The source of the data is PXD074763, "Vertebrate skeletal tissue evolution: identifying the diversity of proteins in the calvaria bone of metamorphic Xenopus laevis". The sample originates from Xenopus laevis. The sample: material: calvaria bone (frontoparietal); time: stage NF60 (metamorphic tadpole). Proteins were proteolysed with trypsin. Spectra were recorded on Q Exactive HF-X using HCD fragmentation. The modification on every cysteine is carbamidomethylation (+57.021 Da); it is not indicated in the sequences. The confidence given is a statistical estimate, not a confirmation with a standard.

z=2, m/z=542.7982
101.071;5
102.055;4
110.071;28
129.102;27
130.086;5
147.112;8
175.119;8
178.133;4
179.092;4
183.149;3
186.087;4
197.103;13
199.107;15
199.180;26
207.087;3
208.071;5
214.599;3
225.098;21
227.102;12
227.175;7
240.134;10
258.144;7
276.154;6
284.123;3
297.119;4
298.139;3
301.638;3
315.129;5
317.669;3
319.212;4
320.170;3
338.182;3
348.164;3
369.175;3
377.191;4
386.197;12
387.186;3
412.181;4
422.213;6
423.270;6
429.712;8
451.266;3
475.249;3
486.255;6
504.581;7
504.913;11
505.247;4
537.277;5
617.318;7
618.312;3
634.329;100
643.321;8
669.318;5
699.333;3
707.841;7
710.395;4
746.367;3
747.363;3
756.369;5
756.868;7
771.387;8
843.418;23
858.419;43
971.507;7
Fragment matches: y1 +R at 175.119 | y4 +AYQ at 537.277 | y5 +P at 634.329 | y5(2+) at 317.669 | y6 +H at 771.387 | y6(2+) at 386.197 | y7 +S at 858.419 | y7(2+) at 429.712 | y8 +I at 971.507 | y8(2+) at 486.255 | b2 +II at 227.175 | b4 +SH at 451.266 | a2 at 199.180 | a4 at 423.270 | int(SH-28) at 197.103 | int(SH-18) at 207.087 | int(SH) at 225.098 | int(ISH-18) at 320.170 | int(ISH) at 338.182 | imm Q at 101.071 | imm H at 110.071
What it could be: {"IISHPAYQR": "almost certain, 98%"}
PTMs: none
Monoisotopic mass: 1083.5825 Da
Share of listed intensity explained: 54%
Backbone bonds with an ion: 6 of 8
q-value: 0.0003